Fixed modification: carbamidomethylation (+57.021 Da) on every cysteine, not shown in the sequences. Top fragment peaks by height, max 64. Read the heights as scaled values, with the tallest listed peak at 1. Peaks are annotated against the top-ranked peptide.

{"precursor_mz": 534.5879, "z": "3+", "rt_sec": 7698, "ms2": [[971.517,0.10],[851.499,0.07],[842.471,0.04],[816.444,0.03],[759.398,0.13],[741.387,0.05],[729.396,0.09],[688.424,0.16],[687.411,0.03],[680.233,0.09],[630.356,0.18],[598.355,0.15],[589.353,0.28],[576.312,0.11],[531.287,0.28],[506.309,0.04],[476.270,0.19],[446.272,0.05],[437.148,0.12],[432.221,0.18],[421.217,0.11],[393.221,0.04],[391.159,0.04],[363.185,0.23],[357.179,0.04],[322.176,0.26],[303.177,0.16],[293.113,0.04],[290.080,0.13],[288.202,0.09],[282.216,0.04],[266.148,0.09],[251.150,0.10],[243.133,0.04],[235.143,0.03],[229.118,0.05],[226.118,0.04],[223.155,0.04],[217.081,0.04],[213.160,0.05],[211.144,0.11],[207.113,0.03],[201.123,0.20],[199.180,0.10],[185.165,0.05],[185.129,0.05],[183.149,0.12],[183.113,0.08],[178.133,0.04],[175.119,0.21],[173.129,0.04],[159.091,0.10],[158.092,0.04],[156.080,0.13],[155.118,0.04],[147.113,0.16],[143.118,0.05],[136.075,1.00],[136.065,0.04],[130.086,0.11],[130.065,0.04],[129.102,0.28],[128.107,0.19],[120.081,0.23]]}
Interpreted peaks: 147.113 y1, 363.185 y3, 476.270 y4, 589.353 y5, 688.424 y6, 290.080 b2, 437.148 b3, 680.233 b5, 129.102 y1-H2O, 130.086 y1-NH3, 391.159 int(FQD), 120.081 F immonium, 136.075 Y immonium
Best hit: CEFQDAYVLLSEK [0.99]
PTMs: only the fixed ones
Theoretical neutral mass: 1600.7443 Da
Explained intensity: 40%
Cleavages seen: 8 of 12
From protein: 60 kDa heat shock protein, mitochondrial (Hspd1, P63038)
Taxon: Mus musculus
Precursor neutral mass: 1600.742 Da
Order not shown by the fragments: C1-E2, Q4-D5, A6-Y7, S11-E12
Further peaks fit a co-eluting peptide: KILNEMLEVVEQR, charge 3, m/z 534.30; its peaks: 175.119 y1, 303.177 y2, 432.221 y3, 531.287 y4, 598.355 b5, 630.356 y5, 729.396 b6, 759.398 y6, 971.517 b8

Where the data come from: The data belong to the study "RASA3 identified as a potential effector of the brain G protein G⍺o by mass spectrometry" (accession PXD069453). Sample: Mus musculus. The study asks whether activated Gαo directly binds effector proteins in the brain. Gαo complexes were immunopurified from mouse brain lysates pretreated with GDP or GTPγS, with control IgG immunoprecipitations as negative controls, in triplicate, and analysed by LC-MS/MS to find proteins enriched with active Gαo. Sample details: material: whole brain lysate immunoprecipitate; treatment: control IgG IP; extract: gel plug in-gel tryptic digest. For digestion, trypsin was used. Which instrument and fragmentation? Q Exactive Plus and HCD.